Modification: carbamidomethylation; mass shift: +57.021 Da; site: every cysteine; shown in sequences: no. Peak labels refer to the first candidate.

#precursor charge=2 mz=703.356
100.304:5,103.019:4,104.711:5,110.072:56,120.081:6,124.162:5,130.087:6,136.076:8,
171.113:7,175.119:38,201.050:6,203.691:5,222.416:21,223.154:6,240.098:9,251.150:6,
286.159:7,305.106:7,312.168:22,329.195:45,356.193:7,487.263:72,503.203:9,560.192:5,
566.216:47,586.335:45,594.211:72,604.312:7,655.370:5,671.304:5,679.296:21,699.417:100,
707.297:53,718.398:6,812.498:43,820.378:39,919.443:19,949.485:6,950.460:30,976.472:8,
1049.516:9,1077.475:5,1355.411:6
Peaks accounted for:
175.119: y1
329.195: y3
487.263: y5
586.335: y6
699.417: y7
812.498: y8
240.098: b2
594.211: b5
707.297: b6
820.378: b7
919.443: b8
976.472: b9
312.168: y3-17
566.216: a5
679.296: a6
223.154: internal-HI-28
251.150: internal-HI
110.072: immonium H
Possible sequences:
- [-17.0265]-QQGCHILVGTPGR (secure)
PTMs: cyclisation to pyroglutamate on the N-terminus | Elemental formula: C59H96N20O18S | Calculated monoisotopic mass: 1404.6932 Da | Bonds covered: 8 of 12 | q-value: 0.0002 | From protein: ATP-dependent RNA helicase (SMACR_00881, A0A8S8ZN63) | Location: 206-218 | Taxon: Sordaria macrospora | Observed mass: 1404.697 Da | Order not fixed by the main ion series: Q1-Q2, G3-H5, P11-G12

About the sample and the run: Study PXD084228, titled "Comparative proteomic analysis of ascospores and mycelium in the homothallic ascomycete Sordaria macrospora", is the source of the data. The sample was sourced from Sordaria macrospora. The study compares the proteomes of wild-type Sordaria macrospora sexual spores (ascospores) and vegetative mycelium to understand spore stress resistance. Three biological replicates per stage were analysed by label-free quantitative LC-MS after gel fractionation of each sample. Conditions of this sample: genotype: wild type; medium: SWG medium. Proteins were proteolysed with trypsin. The spectra come from Q Exactive HF, and fragmentation was by HCD.